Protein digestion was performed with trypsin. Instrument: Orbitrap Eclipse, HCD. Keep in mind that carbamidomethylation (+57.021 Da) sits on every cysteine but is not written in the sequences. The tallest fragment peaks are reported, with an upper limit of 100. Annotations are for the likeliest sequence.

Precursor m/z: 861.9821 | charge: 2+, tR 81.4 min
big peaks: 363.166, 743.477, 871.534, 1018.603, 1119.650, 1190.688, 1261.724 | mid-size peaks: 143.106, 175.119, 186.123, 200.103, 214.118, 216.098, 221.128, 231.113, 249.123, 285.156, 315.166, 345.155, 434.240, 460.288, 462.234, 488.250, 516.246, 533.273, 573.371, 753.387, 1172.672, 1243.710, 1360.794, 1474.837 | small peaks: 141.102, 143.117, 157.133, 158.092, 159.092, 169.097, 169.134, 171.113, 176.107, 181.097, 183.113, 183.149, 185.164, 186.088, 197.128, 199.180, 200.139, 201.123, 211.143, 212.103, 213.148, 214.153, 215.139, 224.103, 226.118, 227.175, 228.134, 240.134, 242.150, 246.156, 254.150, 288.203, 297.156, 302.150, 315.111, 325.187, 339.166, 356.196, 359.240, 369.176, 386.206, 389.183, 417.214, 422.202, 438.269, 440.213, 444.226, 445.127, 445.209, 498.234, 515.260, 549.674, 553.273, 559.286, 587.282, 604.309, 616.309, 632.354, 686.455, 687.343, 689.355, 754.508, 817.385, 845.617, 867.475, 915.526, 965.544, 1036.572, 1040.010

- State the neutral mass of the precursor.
  1721.950 Da, calculated as (m/z − 1.00728) × 2.

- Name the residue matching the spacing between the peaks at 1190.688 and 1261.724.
  The gap amounts to 71.036; the matching residue is alanine (A) at residue mass 71.037.

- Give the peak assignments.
  y1 +R 175.119
y2 +L 288.203
y3 +A 359.240
y4 +T 460.288
y5 +I 573.371
y6 +I 686.455
y7 +G 743.477
y8 +Q 871.534
y9 +F 1018.603
y10 +T 1119.650
y11 +A 1190.688
y12 +A 1261.724
y13 +V 1360.794
y14 +N 1474.837
b2 +FT 249.123
b3 +N 363.166
b4 +V 462.234
b5 +A 533.273
b6 +A 604.309
y1-NH3 158.092
y11-H2O 1172.672
y12-H2O 1243.710
b2-H2O 231.113
b3-H2O 345.155
b4-H2O 444.226
b4-NH3 445.209
b5-H2O 515.260
b5-NH3 516.246
b6-NH3 587.282
b7-H2O 687.343
a2 221.128
a4 434.240
internal VA-CO 143.117
internal VA 171.113
internal QG 186.088
internal NV-CO 186.123
internal IT-H2O 197.128
internal II-CO 199.180
internal NV 214.118
internal IT 215.139
internal TN 216.098
internal II 227.175
internal VAA 242.150
internal NVA 285.156
internal TNV-H2O 297.156
internal TNV 315.166
internal TNVA 386.206

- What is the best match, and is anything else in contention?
  FTNVAATFQGIITALR (99%)

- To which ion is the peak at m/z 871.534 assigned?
  For m/z 871.534, the assignment is y8: the last 8 residues (QGIITALR), charge 1+.

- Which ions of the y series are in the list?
  y1, y2, y3, y4, y5, y6, y7, y8, y9, y10, y11, y12, y13 and y14.